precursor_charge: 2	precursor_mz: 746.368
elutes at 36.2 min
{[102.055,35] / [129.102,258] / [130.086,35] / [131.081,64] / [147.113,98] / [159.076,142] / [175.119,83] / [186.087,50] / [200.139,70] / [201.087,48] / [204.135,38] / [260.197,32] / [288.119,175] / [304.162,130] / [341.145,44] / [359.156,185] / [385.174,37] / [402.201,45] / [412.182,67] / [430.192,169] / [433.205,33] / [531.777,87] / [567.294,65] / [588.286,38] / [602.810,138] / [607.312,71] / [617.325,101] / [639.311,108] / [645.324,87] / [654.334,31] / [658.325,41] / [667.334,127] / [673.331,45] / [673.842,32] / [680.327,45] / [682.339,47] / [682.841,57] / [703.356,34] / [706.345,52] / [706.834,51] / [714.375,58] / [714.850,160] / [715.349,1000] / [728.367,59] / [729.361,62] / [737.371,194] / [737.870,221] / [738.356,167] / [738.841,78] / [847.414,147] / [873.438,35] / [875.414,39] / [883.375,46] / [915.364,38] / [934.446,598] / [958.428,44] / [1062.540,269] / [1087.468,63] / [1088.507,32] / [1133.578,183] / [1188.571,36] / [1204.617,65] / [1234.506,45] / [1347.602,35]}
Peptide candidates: {"SAEAAKSTEALEER": 0.99}
Molecular formula: C60H102N18O26
Calculated mass: 1490.7213 Da
Cleavages seen: 10 of 13
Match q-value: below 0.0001
Organism: Bacteroides intestinalis
Neutral mass: 1490.721 Da
Stretches of unproven order: S1-A2, T8-E9, A10-L11
Fragment matches:
175.119,y1
304.162,y2
433.205,y3
617.325,y5
847.414,y7
934.446,y8
1062.540,y9
531.777,y9^2
1133.578,y10
567.294,y10^2
1204.617,y11
602.810,y11^2
667.334,y12^2
159.076,b2
288.119,b3
359.156,b4
430.192,b5
645.324,b7
875.414,b9
1188.571,b12
658.325,y12-H2O^2
341.145,b4-H2O
412.182,b5-H2O
131.081,a2
402.201,a5
200.139,int. AK
201.087,int. AE
102.055,imm(E)

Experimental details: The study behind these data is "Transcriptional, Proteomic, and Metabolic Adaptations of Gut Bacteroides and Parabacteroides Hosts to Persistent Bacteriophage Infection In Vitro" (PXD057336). Digestion: trypsin. Instrument: Orbitrap Exploris 480, HCD.